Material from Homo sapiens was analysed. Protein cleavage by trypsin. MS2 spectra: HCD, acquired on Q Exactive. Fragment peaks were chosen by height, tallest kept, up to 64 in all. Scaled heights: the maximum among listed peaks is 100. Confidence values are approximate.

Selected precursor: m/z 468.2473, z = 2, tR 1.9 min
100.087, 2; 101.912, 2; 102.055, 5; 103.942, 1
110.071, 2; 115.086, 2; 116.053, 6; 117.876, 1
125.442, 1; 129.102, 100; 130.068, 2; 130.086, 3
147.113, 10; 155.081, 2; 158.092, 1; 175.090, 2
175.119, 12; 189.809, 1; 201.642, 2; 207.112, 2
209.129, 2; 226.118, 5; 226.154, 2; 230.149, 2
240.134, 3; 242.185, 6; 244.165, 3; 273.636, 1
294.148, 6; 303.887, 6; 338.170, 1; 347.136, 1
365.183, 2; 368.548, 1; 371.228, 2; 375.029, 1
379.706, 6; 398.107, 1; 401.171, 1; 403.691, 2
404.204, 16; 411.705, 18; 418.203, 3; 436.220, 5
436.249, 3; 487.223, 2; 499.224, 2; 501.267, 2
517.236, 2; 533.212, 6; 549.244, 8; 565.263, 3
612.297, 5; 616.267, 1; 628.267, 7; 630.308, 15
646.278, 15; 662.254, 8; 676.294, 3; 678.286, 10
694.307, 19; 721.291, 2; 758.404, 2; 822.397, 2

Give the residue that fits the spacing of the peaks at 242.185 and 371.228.
Delta = 129.043; match: glutamate (E) (residue mass 129.043).

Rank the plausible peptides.
LKEEAAM(+15.99)K
Confidence: 99%

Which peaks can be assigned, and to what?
[(147.113, "y1"), (294.148, "y2"), (365.183, "y3"), (436.220, "y4"), (565.263, "y5"), (694.307, "y6"), (822.397, "y7"), (411.705, "y7++"), (242.185, "b2"), (371.228, "b3"), (129.102, "y1-H2O"), (130.086, "y1-NH3"), (230.149, "y2-CH4SO"), (501.267, "y5-CH4SO"), (630.308, "y6-CH4SO"), (676.294, "y6-H2O"), (758.404, "y7-CH4SO"), (379.706, "y7-CH4SO++"), (436.249, "prec-CH4SO++"), (102.055, "immonium E")]

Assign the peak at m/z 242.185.
m/z 242.185 = b2; the first 2 residues (LK), charge 1+.

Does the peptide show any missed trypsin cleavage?
No cut occurred after K2, so the count is 1.